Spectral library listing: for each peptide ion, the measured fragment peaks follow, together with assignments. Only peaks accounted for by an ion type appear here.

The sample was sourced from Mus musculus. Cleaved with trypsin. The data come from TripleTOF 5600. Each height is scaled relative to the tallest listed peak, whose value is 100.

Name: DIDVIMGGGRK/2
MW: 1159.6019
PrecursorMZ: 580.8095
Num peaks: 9
229.121 25 b2
344.142 100 b3
409.246 25 y8^2
443.205 50 b4
605.326 88 y6
718.404 50 y7
817.479 25 y8
914.483 25 y9-H2O
1014.485 25 b10
Match confidence: 99%

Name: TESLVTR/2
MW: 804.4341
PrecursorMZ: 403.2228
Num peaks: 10
203.104 15 a2
231.099 33 b2
276.167 8 y2
318.130 11 b3
375.233 31 y3
413.198 4 b4-H2O
488.320 21 y4
557.340 5 y5-H2O
575.354 100 y5
704.386 14 y6
Match confidence: 99%

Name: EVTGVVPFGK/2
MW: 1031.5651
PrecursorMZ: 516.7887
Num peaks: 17
201.124 25 a2
204.131 7 y2
229.118 12 b2
258.144 9 internal-VTG
302.151 5 internal-PFG
312.157 12 b3-H2O
369.177 21 b4-H2O
387.190 3 b4
448.256 100 y4
468.248 24 b5-H2O
547.326 59 y5
567.318 10 b6-H2O
646.399 13 y6
703.408 43 y7
786.440 3 y8-H2O
804.463 79 y8
903.537 1 y9
Match confidence: 99%